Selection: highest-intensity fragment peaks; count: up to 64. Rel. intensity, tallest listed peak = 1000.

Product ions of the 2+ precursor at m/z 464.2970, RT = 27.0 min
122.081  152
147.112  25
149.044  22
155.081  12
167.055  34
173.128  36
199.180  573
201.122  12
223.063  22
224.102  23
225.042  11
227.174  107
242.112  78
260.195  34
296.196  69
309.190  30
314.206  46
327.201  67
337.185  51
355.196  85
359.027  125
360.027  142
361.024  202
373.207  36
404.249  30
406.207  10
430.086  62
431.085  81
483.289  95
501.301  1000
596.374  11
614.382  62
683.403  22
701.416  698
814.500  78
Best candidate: LISIPGSLK
Certainty: firm, 99%
Modifications: none | Formula: C43H78N10O12 | Calculated monoisotopic mass: 926.5801 Da | Error: -0.7 ppm | Intensity explained: 75% | Cleavages seen: 7 of 8 | Taxon: Spironucleus salmonicida
Assigned peaks: 147.112 -> y1, 155.081 -> internal PG, 173.128 -> internal IS-CO, 199.180 -> a2, 201.122 -> internal IS, 224.102 -> internal PGS-H2O, 227.174 -> b2, 242.112 -> internal PGS, 260.195 -> y2, 296.196 -> b3-H2O, 314.206 -> b3, 355.196 -> internal SIPG, 404.249 -> y4, 483.289 -> y5-H2O, 501.301 -> y5, 596.374 -> y6-H2O, 614.382 -> y6, 683.403 -> y7-H2O, 701.416 -> y7, 814.500 -> y8

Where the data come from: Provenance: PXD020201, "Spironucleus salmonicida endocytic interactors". This sample is of Spironucleus salmonicida origin. Sample details: extract: native anti-HA co-immunoprecipitation eluate. Proteolysis was carried out with trypsin. Spectrometer: Orbitrap Fusion Lumos.